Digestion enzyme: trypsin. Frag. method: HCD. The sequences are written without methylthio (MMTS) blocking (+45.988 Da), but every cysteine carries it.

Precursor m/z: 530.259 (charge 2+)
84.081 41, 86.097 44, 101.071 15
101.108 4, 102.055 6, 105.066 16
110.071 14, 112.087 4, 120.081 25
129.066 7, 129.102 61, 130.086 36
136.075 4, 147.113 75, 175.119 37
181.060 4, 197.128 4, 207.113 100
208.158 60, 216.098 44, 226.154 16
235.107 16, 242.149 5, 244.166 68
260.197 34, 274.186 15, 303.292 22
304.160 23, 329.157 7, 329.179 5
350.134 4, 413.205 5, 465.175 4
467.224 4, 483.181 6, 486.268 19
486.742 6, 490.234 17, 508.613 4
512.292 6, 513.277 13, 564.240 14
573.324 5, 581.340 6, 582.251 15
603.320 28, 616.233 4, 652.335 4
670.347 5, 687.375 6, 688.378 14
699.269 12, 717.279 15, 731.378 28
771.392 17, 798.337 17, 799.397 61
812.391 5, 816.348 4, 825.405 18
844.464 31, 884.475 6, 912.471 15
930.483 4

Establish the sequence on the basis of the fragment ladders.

Since the precursor at m/z 530.259 has charge 2+, its neutral mass is 1058.503 Da.

We read the y series from the C-terminus, starting from water plus a proton (19.018):
y1 147.113: +128.095 = K
y2 244.166: +97.053 = P
y 581.340: +337.174 = residues left unassigned
y 825.405: +244.065 = maybe D + E; order not shown
From the end of the y ladder to the whole peptide (MH+): 234.11 = maybe A + Y, or F + S, or H + P; order not shown

b ladder from the N-terminus, baseline proton = 1.007:
b2 235.107: +234.100 = maybe A + Y, or F + S, or H + P; order not shown
b3 350.134: +115.027 = D
b5 616.233: +266.099 = maybe E + H; order not shown
b6 717.279: +101.046 = T
b7 816.348: +99.069 = V
Going from the last b ion to the whole peptide (MH+ minus water): 225.15 = maybe K + P; order not shown

The complement of y 581.340 lies 129.04 from b 350.134: E
The complement of y 581.340 lies 137.05 from b 616.233: H

That gives <234.100>DEHTVPK; these steps do not settle the rest.

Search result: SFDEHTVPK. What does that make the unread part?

The gap of 234.100 is SF, calculated 234.100.
Total: 1058.503 Da calculated, 1058.503 Da from the precursor.

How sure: confident
Identified fragments:
84.08 immonium K-NH3
101.11 immonium K
102.06 immonium E
110.07 immonium H
120.08 immonium F
129.10 y1-H2O
130.09 y1-NH3
147.11 y1
207.11 a2
226.15 y2-H2O
235.11 b2
244.17 y2
350.13 b3
413.21 y7++
467.22 int EHTV
483.18 int DEHT
486.74 y8++
581.34 y5
616.23 b5
699.27 b6-H2O
717.28 b6
798.34 b7-H2O
816.35 b7
825.41 y7